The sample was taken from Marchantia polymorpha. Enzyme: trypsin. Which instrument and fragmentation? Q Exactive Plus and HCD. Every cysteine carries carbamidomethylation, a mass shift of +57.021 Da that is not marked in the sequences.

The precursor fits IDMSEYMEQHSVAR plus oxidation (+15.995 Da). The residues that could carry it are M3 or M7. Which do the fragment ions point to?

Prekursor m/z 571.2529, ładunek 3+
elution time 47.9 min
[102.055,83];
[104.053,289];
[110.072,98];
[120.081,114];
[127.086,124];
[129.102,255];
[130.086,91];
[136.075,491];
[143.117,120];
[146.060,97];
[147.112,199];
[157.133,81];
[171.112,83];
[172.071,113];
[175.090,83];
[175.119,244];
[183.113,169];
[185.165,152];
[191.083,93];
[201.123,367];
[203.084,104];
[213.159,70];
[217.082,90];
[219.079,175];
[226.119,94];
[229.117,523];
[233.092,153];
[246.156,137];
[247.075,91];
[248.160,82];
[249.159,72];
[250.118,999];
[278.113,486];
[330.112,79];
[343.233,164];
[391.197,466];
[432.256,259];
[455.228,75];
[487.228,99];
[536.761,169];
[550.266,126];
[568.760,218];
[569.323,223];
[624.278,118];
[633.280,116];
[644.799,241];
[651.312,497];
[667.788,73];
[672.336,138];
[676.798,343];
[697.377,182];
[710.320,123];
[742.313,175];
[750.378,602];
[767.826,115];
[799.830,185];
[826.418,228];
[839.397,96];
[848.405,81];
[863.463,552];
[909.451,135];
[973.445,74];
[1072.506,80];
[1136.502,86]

IDMSEYM(ox)EQHSVAR, modified at M7. With the modification on M7 there is a fit to y9²⁺ at 568.760, y10²⁺ at 633.280 and y11²⁺ at 676.798; with it on M3 there is not.

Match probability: 99%
Labelled peaks: y1 = 175.119, y2 = 246.156, y4 = 432.256, y6 = 697.377, y7 = 826.418, y8 = 973.445, y8²⁺ = 487.228, y9 = 1136.502, y9²⁺ = 568.760, y10²⁺ = 633.280, y11²⁺ = 676.798, y12²⁺ = 742.313, y13²⁺ = 799.830, b2 = 229.117, y8-CH4SO = 909.451, y8-CH4SO²⁺ = 455.228, y9-CH4SO²⁺ = 536.761, y10-H2O²⁺ = 624.278, y11-CH4SO²⁺ = 644.799, y11-H2O²⁺ = 667.788, y12-CH4SO²⁺ = 710.320, y13-CH4SO²⁺ = 767.826, a2 = 201.123, immonium E = 102.055, immonium M = 104.053, immonium H = 110.072, immonium Y = 136.075